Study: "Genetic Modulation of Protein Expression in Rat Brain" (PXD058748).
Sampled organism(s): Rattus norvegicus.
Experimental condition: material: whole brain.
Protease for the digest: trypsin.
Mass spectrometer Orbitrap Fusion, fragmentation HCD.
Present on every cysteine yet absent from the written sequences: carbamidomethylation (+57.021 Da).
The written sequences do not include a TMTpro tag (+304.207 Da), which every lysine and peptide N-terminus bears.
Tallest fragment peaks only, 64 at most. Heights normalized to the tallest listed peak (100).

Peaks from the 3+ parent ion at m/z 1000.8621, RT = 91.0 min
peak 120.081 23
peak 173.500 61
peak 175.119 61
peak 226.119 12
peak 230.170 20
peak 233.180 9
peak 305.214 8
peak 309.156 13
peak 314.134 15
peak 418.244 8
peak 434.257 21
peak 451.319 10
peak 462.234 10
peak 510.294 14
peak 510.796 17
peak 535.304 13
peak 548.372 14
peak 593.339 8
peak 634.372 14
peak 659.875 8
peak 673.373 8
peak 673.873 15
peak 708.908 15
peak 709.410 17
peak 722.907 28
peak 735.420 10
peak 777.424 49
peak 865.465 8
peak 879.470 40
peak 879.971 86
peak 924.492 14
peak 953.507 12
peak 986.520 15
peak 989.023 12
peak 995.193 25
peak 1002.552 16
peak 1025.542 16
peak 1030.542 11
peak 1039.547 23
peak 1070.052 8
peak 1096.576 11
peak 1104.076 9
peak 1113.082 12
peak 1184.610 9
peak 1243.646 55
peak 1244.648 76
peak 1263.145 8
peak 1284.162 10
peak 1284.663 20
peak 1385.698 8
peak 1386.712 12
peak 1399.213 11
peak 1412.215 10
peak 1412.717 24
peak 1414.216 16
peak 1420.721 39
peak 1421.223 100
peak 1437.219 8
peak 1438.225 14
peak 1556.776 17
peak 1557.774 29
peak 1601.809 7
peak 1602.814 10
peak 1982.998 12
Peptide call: ETVTQRPGATVPTDFATFPSSAFLR (prob. 0.99)
Modified residues: only the fixed ones; Chemical formula: C129[13C]7H211N33[15N]2O41; Theoretical neutral mass: 2999.5677 Da; Matched intensity: 50%; Bonds covered: 14 of 24; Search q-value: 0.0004; Order taken from the database: Q5-R6, P7-T10, P12-D14, P19-S20, S21-L24
Interpreted peaks: 1244.648 (y11 13C) | 175.119 (y1) | 1243.646 (y11) | 777.424 (y7) | 879.470 (b14 2+) | 1557.774 (y14 13C) | 722.907 (b11 2+) | 995.193 (precursor-NH3 3+) | 120.081 (immonium F) | 434.257 (b1) | 1284.663 (y24 2+ 13C) | 510.796 (b6 2+ 13C) | 1556.776 (y14) | 1025.542 (y9) | 1002.552 (b6-NH3) | 314.134 (PTD internal) | 634.372 (b3) | 510.294 (b6 2+) | 924.492 (y8) | 535.304 (b2) | 226.119 (PGA internal) | 1030.542 (b17-NH3 2+) | 1096.576 (y10) | 735.420 (b4) | 1284.162 (y24 2+) | 1104.076 (b18-NH3 2+) | 673.373 (b10 2+) | 418.244 (y3-NH3) | 305.214 (cleaved tag) | 593.339 (y5)